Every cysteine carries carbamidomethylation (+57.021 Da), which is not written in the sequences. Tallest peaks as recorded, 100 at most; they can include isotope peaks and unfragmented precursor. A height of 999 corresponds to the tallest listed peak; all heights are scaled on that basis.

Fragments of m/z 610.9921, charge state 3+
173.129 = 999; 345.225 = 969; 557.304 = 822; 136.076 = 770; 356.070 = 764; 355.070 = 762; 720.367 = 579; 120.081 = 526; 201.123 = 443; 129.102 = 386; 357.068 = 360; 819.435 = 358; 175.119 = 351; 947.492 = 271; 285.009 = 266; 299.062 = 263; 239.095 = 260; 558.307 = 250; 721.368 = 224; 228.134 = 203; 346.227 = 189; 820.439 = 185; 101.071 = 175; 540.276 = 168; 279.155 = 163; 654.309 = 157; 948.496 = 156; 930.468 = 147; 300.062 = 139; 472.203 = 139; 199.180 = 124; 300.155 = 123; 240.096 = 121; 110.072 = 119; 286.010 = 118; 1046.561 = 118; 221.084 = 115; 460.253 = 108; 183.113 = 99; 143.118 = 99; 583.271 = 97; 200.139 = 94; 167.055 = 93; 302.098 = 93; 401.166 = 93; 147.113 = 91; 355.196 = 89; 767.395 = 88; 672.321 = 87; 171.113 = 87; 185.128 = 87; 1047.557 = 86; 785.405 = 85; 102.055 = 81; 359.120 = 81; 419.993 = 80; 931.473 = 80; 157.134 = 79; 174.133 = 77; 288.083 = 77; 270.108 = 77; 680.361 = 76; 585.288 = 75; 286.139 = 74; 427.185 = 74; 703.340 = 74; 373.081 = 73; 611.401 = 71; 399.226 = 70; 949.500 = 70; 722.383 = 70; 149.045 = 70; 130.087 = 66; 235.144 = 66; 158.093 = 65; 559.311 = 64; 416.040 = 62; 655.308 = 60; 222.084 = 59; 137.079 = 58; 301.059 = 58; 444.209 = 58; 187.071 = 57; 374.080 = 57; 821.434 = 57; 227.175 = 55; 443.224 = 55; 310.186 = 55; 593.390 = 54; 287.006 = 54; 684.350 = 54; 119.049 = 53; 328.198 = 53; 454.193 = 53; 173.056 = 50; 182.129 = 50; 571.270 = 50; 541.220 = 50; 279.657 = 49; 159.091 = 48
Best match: SLLGDDALVQVYPDGIR
Match probability: 0.99
Modifications: none
Monoisotopic mass: 1829.9523 Da
Explained intensity: 62%
Protein match: Splicing factor 3B subunit 3 (SF3B3, Q15393)
Location: 509-525
Organism: Homo sapiens
Measured neutral mass: 1829.954 Da
Residues the ladder does not order: S1-L2, L3-A7, G15-I16
Peak assignments:
immonium Q 101.071
immonium Y 136.076
immonium Y isotope 137.079
int(LG-CO) 143.118
int(AL-CO) 157.134
y1-NH3 158.093
int(LG) 171.113
int(GD) 173.056
a2 173.129
a2 isotope 174.133
y1 175.119
b2-H2O 183.113
int(AL) 185.128
int(DA) 187.071
int(LL-CO) 199.180
int(VQ-CO) 200.139
b2 201.123
int(LL) 227.175
int(VQ) 228.134
int(PDG) 270.108
y5++ 279.155
y5++ isotope 279.657
int(LGD) 286.139
int(GDD) 288.083
int(DAL) 300.155
int(DDA) 302.098
y3-NH3 328.198
y3 345.225
y3 isotope 346.227
int(GDDA) 359.120
int(LLGD) 399.226
int(LGDD) 401.166
y4-NH3 443.224
y4 460.253
y5-NH3 540.276
y5 557.304
y5 isotope 558.307
y5 2nd isotope 559.311
b6-H2O 583.271
b7-H2O 654.309
b7-H2O isotope 655.308
b7 672.321
y6-NH3 703.340
y6 720.367
y6 isotope 721.368
b8-H2O 767.395
b8 785.405
y7 819.435
y7 isotope 820.439
y8-NH3 930.468
y8-NH3 isotope 931.473
y8 947.492
y8 isotope 948.496
y8 2nd isotope 949.500
y9 1046.561
y9 isotope 1047.557

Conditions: Organism: Homo sapiens. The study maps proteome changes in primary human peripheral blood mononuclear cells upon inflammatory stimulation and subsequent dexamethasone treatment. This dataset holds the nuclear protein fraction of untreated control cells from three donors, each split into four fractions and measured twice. Recorded for this sample: material: peripheral blood mononuclear cells; treatment: untreated control; extract: nuclear proteins; method: Q Exactive LC-MS/MS. Acquired with HCD fragmentation.